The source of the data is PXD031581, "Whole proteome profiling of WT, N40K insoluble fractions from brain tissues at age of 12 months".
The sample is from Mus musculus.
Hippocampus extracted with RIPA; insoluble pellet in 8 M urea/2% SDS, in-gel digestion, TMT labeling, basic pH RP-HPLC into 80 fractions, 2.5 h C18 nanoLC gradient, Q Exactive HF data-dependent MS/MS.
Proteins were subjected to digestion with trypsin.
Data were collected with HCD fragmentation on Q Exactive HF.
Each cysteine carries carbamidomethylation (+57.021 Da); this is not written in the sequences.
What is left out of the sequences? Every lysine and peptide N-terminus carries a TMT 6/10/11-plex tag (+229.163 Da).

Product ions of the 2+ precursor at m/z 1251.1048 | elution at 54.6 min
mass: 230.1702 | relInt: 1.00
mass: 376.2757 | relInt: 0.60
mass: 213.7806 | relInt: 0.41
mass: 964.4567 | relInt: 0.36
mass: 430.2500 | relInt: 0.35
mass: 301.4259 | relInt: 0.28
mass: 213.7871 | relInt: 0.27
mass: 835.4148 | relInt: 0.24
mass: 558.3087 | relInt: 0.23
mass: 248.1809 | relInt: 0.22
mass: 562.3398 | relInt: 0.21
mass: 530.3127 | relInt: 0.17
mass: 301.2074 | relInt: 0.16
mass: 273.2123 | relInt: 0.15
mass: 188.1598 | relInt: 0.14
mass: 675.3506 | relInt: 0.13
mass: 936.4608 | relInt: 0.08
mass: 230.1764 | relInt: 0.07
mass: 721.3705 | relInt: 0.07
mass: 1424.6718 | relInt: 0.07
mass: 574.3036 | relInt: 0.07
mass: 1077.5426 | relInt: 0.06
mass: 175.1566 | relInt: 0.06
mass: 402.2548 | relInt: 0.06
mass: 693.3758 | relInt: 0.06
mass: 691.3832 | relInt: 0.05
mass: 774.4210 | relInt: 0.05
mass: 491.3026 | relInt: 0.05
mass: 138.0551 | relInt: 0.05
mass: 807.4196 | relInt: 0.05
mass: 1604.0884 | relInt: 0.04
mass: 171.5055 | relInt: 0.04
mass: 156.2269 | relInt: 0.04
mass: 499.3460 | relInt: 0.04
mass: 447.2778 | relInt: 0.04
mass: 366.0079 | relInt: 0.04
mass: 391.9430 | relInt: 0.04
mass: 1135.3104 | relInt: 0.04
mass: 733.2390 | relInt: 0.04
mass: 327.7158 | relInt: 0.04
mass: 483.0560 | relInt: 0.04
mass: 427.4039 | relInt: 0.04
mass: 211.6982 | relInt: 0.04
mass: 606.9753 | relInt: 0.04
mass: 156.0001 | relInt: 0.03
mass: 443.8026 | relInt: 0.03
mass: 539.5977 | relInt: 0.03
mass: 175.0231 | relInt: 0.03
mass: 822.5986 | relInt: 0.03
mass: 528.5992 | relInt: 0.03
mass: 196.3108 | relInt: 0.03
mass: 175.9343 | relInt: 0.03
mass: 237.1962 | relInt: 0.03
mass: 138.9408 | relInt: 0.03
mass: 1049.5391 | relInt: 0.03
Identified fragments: 376.2757 y1; 491.3026 y2; 562.3398 y3; 691.3832 y4; 1424.6718 y10; 301.2074 b1; 430.2500 b2; 558.3087 b3; 721.3705 b4; 835.4148 b5; 964.4567 b6; 1077.5426 b7; 273.2123 a1; 402.2548 a2; 530.3127 a3; 693.3758 a4; 807.4196 a5; 936.4608 a6; 230.1702 intact tag
Proposed peptide: AEQYNEILTQCCAEADK
Estimated confidence: firm, 99%
Mods: only the fixed ones
Chemical formula: C99[13C]8H171N25[15N]2O37S2
Precursor error: -1.2 ppm
Cleavages seen: 11 of 16
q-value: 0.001
Protein match: Albumin (Alb, P07724)
Observed mass: 2500.195 Da
Peptide ends: one end was not made by the enzyme
Order taken from the database: L8-A13